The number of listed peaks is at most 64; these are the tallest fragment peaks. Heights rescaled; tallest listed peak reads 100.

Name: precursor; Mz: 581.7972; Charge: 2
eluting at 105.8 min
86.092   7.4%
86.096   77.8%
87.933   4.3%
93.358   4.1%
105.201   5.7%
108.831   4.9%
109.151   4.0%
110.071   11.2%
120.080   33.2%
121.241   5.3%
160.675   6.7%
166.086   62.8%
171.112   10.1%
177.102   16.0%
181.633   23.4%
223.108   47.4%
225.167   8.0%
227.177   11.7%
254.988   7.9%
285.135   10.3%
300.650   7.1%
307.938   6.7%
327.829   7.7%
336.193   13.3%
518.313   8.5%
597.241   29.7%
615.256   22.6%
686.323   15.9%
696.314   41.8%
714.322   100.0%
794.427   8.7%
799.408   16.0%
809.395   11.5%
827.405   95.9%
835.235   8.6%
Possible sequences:
1. HFDAGSVLLGF (prob. 0.99)
Mods: none; Calculated mass: 1161.5819 Da; Bond coverage: 6 of 10; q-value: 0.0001; Termini: one end was not made by the enzyme
Matched peaks:
b7: 714.322
b8: 827.405
imm(L/I): 86.096
y1: 166.086
y2: 223.108
b7-H2O: 696.314
imm(F): 120.080
b6-H2O: 597.241
b6: 615.256
a8: 799.408
a7: 686.323
y3: 336.193
internal LL: 227.177
b8-H2O: 809.395
imm(H): 110.071
b2: 285.135
internal LG: 171.112

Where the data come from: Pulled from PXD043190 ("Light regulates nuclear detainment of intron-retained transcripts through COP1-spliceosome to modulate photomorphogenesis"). Species: Arabidopsis thaliana. Conditions of this sample: genotype: DCS1 overexpression (YFP tag); treatment: immunoprecipitation bait DCS1 (YFP tag). Protease for the digest: trypsin. Which instrument and fragmentation? Orbitrap Fusion and HCD.